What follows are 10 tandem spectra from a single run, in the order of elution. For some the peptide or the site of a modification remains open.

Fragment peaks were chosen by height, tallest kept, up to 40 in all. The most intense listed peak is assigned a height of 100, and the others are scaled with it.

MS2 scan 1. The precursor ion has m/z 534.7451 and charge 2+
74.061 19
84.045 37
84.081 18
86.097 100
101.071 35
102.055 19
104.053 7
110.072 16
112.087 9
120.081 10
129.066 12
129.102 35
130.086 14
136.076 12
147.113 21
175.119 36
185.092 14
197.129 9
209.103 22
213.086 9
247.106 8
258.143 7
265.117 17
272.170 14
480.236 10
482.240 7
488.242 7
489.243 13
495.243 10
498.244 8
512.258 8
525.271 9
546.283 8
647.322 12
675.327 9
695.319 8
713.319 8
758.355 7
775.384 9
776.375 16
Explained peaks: 147.11 -> y1 +K, 546.28 -> y5, 675.33 -> y6 +E, 776.38 -> y7 +T, 129.10 -> y1-H2O, 130.09 -> y1-NH3, 758.36 -> y7-H2O, 102.06 -> a1, 265.12 -> a2, 74.06 -> immonium T, 84.05 -> immonium E-H2O, 84.08 -> immonium K-NH3, 101.07 -> immonium Q, 136.08 -> immonium Y
Sequence: EYTEDGQVK [low]; or YETEEGVNK [very low]; or EYTEEIER [very low]
The fragments do not clearly separate these candidates.

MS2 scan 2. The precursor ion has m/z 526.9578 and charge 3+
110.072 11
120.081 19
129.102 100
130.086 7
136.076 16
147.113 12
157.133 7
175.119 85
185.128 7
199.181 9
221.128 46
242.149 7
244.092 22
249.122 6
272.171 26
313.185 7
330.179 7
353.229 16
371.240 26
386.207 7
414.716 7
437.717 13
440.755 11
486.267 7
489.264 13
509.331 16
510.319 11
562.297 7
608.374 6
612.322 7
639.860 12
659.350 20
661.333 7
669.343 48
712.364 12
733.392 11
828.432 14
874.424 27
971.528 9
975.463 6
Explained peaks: 175.12 -> y1 +R, 440.76 -> y7^2, 612.32 -> y10^2 +EVD, 669.34 -> y11^2 +N, 733.39 -> y12^2 +K, 489.26 -> y8-H2O^2, 120.08 -> immonium F
Sequence: IKNEVDSTLTFRR [high]
Precursor error: -0.6 ppm

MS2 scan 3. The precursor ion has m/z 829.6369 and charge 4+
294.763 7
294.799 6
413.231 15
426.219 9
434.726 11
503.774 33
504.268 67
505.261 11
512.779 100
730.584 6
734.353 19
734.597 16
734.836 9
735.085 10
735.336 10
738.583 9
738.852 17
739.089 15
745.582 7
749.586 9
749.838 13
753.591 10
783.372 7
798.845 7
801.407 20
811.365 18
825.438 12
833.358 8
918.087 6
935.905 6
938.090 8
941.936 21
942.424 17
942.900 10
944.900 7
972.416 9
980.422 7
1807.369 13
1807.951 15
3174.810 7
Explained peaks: -
Sequence: no peptide assigned

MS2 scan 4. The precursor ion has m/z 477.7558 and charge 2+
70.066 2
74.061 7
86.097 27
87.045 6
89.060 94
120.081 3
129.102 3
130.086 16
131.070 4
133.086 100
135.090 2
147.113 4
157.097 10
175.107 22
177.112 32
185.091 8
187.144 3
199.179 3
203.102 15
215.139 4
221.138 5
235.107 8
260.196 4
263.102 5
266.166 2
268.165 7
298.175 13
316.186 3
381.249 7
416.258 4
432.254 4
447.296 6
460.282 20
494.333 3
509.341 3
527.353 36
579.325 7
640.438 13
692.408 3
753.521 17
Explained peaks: 432.25 -> y4, 579.33 -> y5 +F, 692.41 -> y6 +I, 263.10 -> b2 +DF, 235.11 -> a2, 86.10 -> immonium L/I, 120.08 -> immonium F
Sequence: DFIFVSAR [low]

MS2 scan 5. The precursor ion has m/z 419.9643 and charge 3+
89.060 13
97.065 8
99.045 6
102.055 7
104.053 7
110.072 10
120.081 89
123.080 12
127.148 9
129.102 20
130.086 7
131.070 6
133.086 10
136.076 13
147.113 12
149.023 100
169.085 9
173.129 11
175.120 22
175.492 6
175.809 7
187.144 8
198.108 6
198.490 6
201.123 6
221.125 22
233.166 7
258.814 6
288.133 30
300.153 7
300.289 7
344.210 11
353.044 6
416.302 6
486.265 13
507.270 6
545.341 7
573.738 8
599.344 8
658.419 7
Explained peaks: -
Sequence: no reliable match

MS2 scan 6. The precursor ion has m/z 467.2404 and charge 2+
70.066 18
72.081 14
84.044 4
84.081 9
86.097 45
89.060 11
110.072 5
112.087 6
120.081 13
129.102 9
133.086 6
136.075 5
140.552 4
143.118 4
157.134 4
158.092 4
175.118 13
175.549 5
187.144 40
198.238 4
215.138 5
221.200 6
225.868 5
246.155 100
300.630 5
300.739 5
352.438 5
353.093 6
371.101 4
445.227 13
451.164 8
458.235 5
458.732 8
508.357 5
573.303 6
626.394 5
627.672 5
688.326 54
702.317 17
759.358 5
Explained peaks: -
Sequence: no confident match

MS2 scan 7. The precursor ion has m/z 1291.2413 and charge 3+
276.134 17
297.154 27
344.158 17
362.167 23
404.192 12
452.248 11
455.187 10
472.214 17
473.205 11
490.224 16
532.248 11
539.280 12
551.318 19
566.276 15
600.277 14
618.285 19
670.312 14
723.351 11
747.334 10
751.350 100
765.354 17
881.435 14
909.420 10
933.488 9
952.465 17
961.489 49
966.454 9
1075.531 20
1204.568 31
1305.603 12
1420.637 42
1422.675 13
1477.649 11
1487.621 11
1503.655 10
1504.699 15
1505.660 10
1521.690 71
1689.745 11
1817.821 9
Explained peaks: -
Sequence: unknown

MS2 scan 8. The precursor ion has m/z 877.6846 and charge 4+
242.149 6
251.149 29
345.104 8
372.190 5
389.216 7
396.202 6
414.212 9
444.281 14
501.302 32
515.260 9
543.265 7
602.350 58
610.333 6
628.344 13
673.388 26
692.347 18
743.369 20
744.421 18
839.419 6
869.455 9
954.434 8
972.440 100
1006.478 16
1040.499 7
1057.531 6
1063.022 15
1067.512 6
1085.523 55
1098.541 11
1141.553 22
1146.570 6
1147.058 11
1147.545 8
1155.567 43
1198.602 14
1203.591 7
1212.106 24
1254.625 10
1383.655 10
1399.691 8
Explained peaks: -
Sequence: none found

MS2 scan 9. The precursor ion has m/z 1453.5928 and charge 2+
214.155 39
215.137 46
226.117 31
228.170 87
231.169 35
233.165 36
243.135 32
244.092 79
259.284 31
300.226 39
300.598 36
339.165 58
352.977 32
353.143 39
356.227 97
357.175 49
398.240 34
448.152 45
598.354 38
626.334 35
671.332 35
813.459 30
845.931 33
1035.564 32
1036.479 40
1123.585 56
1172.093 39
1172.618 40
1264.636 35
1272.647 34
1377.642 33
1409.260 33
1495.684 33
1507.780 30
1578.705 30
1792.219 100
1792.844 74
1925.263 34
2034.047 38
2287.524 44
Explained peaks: -
Sequence: not identified

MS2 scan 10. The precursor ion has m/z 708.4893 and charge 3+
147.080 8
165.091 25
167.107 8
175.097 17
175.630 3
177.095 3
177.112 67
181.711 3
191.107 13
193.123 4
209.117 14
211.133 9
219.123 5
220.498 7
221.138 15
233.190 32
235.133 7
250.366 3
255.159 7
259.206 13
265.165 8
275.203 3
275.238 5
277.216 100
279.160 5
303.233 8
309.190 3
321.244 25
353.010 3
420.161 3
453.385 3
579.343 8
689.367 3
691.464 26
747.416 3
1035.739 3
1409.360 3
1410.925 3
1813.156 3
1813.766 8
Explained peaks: -
Sequence: none found

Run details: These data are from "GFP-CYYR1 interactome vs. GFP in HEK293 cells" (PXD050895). The sample comes from Homo sapiens. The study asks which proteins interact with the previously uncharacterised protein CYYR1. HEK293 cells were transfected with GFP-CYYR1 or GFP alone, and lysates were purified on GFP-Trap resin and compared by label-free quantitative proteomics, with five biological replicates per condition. The enzyme used for digestion was trypsin. MS instrument: Q Exactive HF-X | fragmentation: HCD.